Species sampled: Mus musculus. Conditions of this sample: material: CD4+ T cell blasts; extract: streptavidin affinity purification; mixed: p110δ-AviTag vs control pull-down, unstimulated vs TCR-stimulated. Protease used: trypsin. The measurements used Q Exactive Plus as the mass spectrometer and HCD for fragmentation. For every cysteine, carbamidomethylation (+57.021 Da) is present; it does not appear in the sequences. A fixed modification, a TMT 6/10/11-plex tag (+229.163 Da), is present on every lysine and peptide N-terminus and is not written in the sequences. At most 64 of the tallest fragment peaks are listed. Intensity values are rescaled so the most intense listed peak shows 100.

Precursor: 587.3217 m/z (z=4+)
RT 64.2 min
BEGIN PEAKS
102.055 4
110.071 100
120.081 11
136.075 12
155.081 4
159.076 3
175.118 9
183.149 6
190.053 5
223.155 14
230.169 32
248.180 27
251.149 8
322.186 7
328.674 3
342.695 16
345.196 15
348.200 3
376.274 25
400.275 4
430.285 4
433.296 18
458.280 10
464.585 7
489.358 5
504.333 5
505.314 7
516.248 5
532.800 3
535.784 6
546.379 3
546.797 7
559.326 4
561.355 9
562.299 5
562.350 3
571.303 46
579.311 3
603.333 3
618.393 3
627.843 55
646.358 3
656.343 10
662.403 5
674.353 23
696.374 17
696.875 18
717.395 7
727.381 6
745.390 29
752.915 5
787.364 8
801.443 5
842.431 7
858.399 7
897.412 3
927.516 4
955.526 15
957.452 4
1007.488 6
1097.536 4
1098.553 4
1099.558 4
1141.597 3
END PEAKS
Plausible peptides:
1. DIESAPLHIAVTGETGAGK with a sodium ion in place of a proton (+21.982 Da); the site is not settled, 0.90
Protein match: T-cell-specific guanine nucleotide triphosphate-binding protein 1 (Tgtp1, Q62293); Position in protein: 51-69; Measured neutral mass: 2345.258 Da
Peak annotations: 376.27 -> y1; 433.30 -> y2; 504.33 -> y3; 561.36 -> y4; 662.40 -> y5; 535.78 -> y9^2; 1141.60 -> y10; 571.30 -> y10^2; 627.84 -> y11^2; 696.37 -> y12^2; 464.59 -> y12^3; 752.92 -> y13^2; 801.44 -> y14^2; 345.20 -> b1; 458.28 -> b2; 674.35 -> b4; 745.39 -> b5; 955.53 -> b7; 546.80 -> b8^2; 603.33 -> b9^2; 562.30 -> y10-H2O^2; 656.34 -> b4-H2O; 727.38 -> b5-H2O; 430.29 -> a2; 559.33 -> a3; 646.36 -> a4; 717.40 -> a5; 159.08 -> internal-SA; 223.16 -> internal-LH-CO; 251.15 -> internal-LH; 322.19 -> internal-HIA; 348.20 -> internal-PLH; 102.06 -> imm E; 110.07 -> imm H; 230.17 -> cleaved tag; 696.88 -> y12^2 iso1